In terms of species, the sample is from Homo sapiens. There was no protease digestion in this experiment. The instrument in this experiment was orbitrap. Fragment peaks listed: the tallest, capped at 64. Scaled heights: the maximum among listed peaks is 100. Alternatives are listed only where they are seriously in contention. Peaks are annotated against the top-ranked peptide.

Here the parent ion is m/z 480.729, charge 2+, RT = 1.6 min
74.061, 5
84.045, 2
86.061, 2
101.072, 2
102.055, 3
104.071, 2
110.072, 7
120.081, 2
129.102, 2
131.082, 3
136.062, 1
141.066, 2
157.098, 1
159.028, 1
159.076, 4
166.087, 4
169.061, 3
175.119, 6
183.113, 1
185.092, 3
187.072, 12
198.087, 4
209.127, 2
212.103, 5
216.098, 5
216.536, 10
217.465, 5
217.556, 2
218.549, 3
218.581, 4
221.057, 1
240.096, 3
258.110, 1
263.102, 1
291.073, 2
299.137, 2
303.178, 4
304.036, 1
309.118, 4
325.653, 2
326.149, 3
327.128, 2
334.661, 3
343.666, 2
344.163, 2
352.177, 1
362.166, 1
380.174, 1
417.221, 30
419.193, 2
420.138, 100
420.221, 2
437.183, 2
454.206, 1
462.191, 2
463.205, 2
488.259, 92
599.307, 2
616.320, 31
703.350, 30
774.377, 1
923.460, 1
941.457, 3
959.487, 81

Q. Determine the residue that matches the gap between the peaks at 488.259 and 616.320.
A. Observed difference: 128.061. Matching residue: glutamine (Q). Residue mass: 128.059.

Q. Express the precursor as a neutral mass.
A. The value is 959.443 Da, the product of (m/z − 1.00728) and 2.

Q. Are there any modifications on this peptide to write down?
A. No reportable modification.

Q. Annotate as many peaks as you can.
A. imm(E-H2O) = 84.05 | imm(Q) = 101.07 | a1 = 102.06 | a2 = 159.08 | b2-H2O = 169.06 | y1 = 175.12 | b2 = 187.07 | internal-SQ-H2O = 198.09 | internal-SQ = 216.10 | b3-H2O = 240.10 | b3 = 258.11 | y2 = 303.18 | b4-H2O = 327.13 | y6-NH3 2+ = 343.67 | y6 2+ = 352.18 | y3 = 417.22 | y4 = 488.26 | y5 = 616.32 | y6 = 703.35 | y7 = 774.38

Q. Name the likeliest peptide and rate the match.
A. EGASQANQR - very high

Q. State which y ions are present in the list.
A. y1, y2, y3, y4, y5, y6 and y7.

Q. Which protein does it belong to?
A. WD and tetratricopeptide repeats protein 1 (WDTC1, Q8N5D0), residues 625 to 633.